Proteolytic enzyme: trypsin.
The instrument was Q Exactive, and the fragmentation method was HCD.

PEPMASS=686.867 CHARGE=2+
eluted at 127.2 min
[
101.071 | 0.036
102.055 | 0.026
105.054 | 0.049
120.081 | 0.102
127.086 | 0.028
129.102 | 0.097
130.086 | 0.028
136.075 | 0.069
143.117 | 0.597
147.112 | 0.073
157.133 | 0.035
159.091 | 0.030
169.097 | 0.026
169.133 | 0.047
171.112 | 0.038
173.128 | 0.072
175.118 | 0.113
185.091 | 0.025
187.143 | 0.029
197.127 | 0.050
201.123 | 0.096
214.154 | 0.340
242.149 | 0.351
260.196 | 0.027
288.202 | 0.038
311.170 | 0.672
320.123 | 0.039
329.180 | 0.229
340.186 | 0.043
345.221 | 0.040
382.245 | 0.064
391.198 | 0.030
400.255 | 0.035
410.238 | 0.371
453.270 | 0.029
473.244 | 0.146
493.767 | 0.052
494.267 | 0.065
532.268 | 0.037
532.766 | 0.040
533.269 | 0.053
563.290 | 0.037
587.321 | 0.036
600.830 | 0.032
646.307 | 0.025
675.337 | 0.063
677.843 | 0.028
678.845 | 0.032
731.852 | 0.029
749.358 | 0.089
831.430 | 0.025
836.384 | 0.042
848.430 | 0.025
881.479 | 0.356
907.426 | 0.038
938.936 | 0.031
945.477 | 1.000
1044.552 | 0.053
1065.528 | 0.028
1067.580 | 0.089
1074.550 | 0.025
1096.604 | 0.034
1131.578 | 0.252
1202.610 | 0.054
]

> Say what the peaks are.
102.055 immonium E, 143.117 a1, 169.133 int. VP-CO, 171.112 b1, 175.118 y1, 197.127 int. VP, 214.154 a2, 242.149 b2, 311.170 b3-H2O, 329.180 b3, 345.221 y3, 410.238 b4-H2O, 473.244 y9^2, 563.290 y5, 749.358 y7, 848.430 y8, 881.479 y9-CH4SO, 945.477 y9, 1044.552 y10, 1067.580 y11-CH4SO, 1131.578 y11, 1202.610 y12

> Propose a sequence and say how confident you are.
(cam)-IASVPVGEAM(ox)LGR
Match confidence: good

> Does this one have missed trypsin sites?
None present.

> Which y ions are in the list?
y1, y3, y5, y7, y8, y9, y10, y11 and y12.